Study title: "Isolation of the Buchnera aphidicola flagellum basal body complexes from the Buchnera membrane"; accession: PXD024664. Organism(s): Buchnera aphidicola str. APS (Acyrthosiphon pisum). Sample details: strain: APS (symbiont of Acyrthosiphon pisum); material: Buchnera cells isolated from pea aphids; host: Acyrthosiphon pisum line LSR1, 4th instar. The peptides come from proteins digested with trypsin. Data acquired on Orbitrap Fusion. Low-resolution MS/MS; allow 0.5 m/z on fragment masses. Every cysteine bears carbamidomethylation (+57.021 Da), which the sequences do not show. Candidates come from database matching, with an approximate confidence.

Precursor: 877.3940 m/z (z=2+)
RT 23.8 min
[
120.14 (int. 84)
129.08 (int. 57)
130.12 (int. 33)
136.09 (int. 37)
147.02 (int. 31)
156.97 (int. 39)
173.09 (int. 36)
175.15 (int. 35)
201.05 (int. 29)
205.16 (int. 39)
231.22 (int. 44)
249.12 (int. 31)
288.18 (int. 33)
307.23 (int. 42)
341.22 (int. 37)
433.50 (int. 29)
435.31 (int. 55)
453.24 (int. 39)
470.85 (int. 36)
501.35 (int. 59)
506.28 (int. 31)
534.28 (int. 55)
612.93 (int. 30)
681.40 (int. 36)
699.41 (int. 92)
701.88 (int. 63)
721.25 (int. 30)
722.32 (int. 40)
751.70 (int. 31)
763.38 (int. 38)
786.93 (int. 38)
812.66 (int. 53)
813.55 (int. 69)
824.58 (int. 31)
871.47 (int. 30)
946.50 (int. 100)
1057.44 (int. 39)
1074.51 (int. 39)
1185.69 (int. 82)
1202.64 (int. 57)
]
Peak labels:
mz,ion
341.22,y3
501.35,y4
699.41,y6
946.50,y8
1074.51,y9
1202.64,y10
701.88,y12²⁺
205.16,b2
453.24,b4
129.08,y1-H2O
435.31,b4-H2O
534.28,b5-H2O
120.14,imm. F
Proposed sequence: GFFTVQQSCPTCHGK
Posterior probability: 0.99
Close rivals: none
Modifications: only the fixed ones | Calculated monoisotopic mass: 1752.7712 Da | Explained intensity: 43% | Cleavages seen: 9 of 14 | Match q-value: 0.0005 | Protein: Chaperone protein DnaJ (dnaJ, O32465)